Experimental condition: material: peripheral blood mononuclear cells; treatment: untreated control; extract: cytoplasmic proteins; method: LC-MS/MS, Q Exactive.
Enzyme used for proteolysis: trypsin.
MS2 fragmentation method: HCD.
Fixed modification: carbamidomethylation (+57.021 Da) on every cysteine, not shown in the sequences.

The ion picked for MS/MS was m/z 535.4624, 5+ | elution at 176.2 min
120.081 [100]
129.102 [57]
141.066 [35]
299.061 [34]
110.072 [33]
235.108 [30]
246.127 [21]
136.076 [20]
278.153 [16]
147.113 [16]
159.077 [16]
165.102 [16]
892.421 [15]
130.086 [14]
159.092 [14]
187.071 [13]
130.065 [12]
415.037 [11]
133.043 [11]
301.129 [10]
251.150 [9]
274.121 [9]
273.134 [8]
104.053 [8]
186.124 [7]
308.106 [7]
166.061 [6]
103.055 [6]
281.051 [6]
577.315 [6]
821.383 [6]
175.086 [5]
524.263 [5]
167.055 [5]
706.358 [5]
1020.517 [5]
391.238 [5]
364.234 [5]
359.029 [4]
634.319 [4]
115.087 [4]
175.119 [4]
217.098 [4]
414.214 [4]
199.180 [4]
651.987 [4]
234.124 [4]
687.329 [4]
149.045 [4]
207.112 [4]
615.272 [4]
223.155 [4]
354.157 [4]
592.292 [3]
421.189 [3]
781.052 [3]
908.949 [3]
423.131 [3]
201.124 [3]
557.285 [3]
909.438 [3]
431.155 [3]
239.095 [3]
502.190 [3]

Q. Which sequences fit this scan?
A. ADFCIIHYAGKVDYKADEWLMK
Match confidence: 0.99
Alternative assignments: nothing close

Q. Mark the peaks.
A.
M immonium 104.053
H immonium 110.072
F immonium 120.081
y1-H2O 129.102
y1-NH3 130.086
C(cam) immonium 133.043
Y immonium 136.076
y1 147.113
a2 159.077
W immonium 159.092
internal-GK 186.124
b2 187.071
internal-YA-CO 207.112
internal-IH-CO 223.155
internal-YA 235.108
internal-CI-CO 246.127
internal-IH 251.150
internal-HY-CO 273.134
internal-CI 274.121
y2 278.153
internal-HY 301.129
internal-FC 308.106
internal-IIH 364.234
y3 391.238
internal-IHY 414.214
internal-FCI 421.189
internal-DFC 423.131
internal-DEW 431.155
internal-ADEW 502.190
internal-CIIH 524.263
y4 577.315
y9^2 592.292
y16^3 651.987
y5 706.358
y6 821.383
y7 892.421
y15^2 908.949
y8 1020.517

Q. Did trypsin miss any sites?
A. The number of missed sites is 2: after K11 and K15.

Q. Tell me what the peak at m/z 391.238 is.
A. Peak at m/z 391.238, assigned y3: the last 3 residues (LMK), charge 1+.